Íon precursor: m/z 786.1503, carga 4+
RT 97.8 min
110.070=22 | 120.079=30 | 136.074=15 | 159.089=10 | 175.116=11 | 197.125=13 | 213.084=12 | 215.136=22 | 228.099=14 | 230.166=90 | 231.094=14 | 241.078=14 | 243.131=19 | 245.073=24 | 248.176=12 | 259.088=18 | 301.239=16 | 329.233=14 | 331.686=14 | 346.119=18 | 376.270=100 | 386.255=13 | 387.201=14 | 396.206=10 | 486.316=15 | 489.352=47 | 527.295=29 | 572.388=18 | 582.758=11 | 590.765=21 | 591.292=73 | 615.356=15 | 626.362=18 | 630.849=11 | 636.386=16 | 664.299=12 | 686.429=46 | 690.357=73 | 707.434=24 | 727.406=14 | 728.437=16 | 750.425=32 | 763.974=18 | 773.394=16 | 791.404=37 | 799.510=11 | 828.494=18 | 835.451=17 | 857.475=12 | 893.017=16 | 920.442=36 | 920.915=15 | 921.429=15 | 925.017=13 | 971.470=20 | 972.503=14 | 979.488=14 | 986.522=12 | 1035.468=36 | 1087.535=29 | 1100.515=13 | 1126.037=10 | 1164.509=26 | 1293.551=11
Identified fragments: 376.27: y1 +K[TMT6plex], 489.35: y2 +L, 636.39: y3 +M[Oxidation], 750.43: y4 +N, 925.02: y11^2, 329.23: b1 +[TMT6plex]-V, 591.29: b3 +M[Oxidation]D, 690.36: b4 +V, 791.40: b5 +T, 920.44: b6 +E, 1035.47: b7 +D, 1164.51: b8 +E, 1293.55: b9 +E, 572.39: y3-CH4SO, 686.43: y4-CH4SO, 799.51: y5-CH4SO, 893.02: y11-CH4SO^2, 527.30: b3-CH4SO, 626.36: b4-CH4SO, 727.41: b5-CH4SO, 773.39: b5-H2O, 971.47: b7-CH4SO, 1100.52: b8-CH4SO, 301.24: a1, 346.12: internal-TED, 615.36: internal-K[TMT6plex]QE, 728.44: internal-EIK[TMT6plex]Q, 230.17: intact tag
What it could be: {"[TMT6plex]-VM[Oxidation]DVTEDEEEEIK[TMT6plex]QEINM[Oxidation]LK[TMT6plex]": "99%"}
Modified residues: a TMT 6/10/11-plex tag on the N-terminus, oxidation on M2, a TMT 6/10/11-plex tag on K13, oxidation on M18 and a TMT 6/10/11-plex tag on K20; Chemical formula: C125[13C]12H228N27[15N]3O48S2; Calculated mass: 3140.6077 Da; Intensity explained: 60%; Cleavages seen: 12 of 19; Source protein: Misshapen-like kinase 1 (Mink1, Q9JM52); Species: Mus musculus

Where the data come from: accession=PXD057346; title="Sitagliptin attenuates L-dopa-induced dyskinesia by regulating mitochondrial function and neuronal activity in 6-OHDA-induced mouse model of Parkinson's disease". The material is from Mus musculus. Recorded for this sample: run type: fraction series; material: striatum; mixed conditions: vehicle + L-dopa and sitagliptin + L-dopa; fraction: fraction 09. The peptides come from proteins digested with trypsin. How were the spectra acquired? On Orbitrap Exploris 240, using HCD.